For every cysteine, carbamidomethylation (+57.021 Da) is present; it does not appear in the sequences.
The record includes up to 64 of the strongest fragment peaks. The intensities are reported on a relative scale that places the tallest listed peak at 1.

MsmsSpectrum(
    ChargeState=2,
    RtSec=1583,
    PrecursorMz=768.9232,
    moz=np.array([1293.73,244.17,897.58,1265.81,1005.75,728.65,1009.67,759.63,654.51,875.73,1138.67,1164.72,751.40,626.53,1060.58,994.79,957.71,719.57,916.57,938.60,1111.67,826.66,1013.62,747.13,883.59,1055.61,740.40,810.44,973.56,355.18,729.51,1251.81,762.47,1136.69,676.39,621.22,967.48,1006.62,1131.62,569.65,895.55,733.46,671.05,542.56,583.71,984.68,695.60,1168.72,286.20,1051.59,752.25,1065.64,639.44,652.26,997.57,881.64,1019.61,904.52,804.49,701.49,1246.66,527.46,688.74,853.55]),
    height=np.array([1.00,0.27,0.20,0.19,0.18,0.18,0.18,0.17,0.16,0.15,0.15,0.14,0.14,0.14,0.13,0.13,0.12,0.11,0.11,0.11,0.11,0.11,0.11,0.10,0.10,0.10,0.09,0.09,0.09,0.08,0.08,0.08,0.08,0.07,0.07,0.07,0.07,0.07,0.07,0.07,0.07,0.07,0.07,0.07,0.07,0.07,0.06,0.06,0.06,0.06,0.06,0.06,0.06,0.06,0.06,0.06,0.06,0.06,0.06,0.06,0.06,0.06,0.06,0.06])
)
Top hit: VGELEAQRPALEPK
Confidence: firm
Calculated monoisotopic mass: 1535.8308 Da; Precursor error: +0.7 ppm; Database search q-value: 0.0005; Order not fixed by the main ion series: G2-E3, P9-A10, P13-K14
Annotated peaks:
y2	244.17
y6	654.51
y7	810.44
y8	938.60
y9	1009.67
y10	1138.67
y11	1251.81
y11²⁺	626.53
y13²⁺	719.57
b3	286.20
b8	883.59
b10	1051.59
b11	1164.72
b12	1293.73
y3-H2O	355.18
a11	1136.69

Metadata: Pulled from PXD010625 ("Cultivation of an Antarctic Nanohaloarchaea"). Conditions of this sample: run type: fraction series; organism: Candidatus Nanohaloarchaeum antarcticus with Halorubrum lacusprofundi (enrichment co-culture); material: cells (whole cell protein extract); extract: SDS-PAGE gel slice, in-gel trypsin digest; fraction: gel slice 52-95 kDa. Digestion enzyme: trypsin. Acquisition was done on Orbitrap Fusion Lumos. Fragment masses are of low resolution, good to about 0.5 m/z.